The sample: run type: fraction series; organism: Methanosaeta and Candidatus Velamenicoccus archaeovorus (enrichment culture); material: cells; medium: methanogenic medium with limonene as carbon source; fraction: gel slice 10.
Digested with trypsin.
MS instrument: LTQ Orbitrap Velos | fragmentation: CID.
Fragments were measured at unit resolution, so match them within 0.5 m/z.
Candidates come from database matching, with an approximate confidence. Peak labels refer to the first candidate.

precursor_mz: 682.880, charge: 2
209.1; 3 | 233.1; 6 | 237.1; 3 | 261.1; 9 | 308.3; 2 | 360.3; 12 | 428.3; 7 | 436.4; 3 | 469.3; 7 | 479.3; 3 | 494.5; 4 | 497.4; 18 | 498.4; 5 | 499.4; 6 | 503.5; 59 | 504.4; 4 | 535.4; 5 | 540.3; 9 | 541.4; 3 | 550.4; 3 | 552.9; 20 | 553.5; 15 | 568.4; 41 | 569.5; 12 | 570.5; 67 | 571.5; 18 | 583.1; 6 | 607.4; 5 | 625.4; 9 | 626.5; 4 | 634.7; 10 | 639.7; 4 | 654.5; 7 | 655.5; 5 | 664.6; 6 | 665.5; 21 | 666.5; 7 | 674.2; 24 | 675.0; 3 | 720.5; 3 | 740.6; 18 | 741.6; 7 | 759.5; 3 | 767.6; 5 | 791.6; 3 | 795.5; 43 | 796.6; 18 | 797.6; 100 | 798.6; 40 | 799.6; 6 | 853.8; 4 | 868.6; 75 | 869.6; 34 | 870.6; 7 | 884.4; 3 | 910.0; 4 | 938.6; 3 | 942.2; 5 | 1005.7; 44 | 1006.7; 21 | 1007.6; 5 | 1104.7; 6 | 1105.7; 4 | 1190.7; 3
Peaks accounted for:
570.5 → y_5
740.6 → y_7 +GI
797.6 → y_8 +G
868.6 → y_9 +A
1005.7 → y_10 +H
1104.7 → y_11 +V
552.9 → y_11(2+)
634.7 → y_12(2+) +Y
261.1 → b_2 +PY
497.4 → b_4 +VH
568.4 → b_5 +A
625.4 → b_6 +G
795.5 → b_8 +GI
1190.7 → b_12
665.5 → y_6-18
479.3 → b_4-18
550.4 → b_5-18
607.4 → b_6-18
469.3 → a_4
540.3 → a_5
654.5 → a_7
767.6 → a_8
360.3 → y_3 or b_3
503.5 → y_10(2+) or b_10(2+)
674.2 → p-18(2+)
498.4 → b_4+i
569.5 → b_5+i
571.5 → y_5+i
626.5 → b_6+i
741.6 → y_7+i
796.6 → b_8+i
798.6 → y_8+i
869.6 → y_9+i
1006.7 → y_10+i
1105.7 → y_11+i
Best candidate: PYVHAGGIPLGQR
Estimated confidence: good
Modified residues: none
Share of listed intensity explained: 85%
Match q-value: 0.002